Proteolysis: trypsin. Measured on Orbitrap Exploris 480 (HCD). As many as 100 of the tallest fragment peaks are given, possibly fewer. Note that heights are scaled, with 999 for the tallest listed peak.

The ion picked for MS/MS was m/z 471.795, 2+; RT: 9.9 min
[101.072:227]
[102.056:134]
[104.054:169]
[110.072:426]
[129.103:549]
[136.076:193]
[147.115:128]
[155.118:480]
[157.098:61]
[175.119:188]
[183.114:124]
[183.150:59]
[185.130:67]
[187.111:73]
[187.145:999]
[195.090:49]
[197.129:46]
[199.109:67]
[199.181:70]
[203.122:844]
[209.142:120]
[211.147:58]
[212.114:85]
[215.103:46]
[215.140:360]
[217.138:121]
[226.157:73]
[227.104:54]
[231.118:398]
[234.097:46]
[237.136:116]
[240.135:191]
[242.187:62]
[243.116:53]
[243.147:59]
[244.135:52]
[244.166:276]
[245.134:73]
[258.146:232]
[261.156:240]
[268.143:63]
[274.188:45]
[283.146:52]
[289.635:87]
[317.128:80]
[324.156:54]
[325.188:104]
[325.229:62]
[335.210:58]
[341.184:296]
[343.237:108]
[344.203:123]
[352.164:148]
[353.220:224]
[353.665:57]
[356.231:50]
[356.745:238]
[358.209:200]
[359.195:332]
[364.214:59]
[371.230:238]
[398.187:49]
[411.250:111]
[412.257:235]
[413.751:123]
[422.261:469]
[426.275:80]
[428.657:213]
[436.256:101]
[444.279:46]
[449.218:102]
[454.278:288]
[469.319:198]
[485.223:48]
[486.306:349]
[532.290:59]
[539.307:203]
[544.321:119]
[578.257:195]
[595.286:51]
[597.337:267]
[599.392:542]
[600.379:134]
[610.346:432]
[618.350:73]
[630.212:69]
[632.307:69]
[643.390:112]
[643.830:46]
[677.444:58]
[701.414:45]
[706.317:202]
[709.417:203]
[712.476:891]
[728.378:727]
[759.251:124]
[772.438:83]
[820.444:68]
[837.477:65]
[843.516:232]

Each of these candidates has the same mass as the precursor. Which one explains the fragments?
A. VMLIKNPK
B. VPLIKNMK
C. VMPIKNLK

A - VMLIKNPK.

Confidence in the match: high
Assignments:
y1: 147.12
y2: 244.17
y3: 358.21
y4: 486.31
y5: 599.39
y6: 712.48
y6^2+: 356.75
y7: 843.52
y7^2+: 422.26
b2: 231.12
b3: 344.20
y1-H2O: 129.10
y2-H2O: 226.16
y3-NH3: 341.18
y7-NH3^2+: 413.75
a2: 203.12
int IKN: 356.23
int LIKN: 469.32
immonium M: 104.05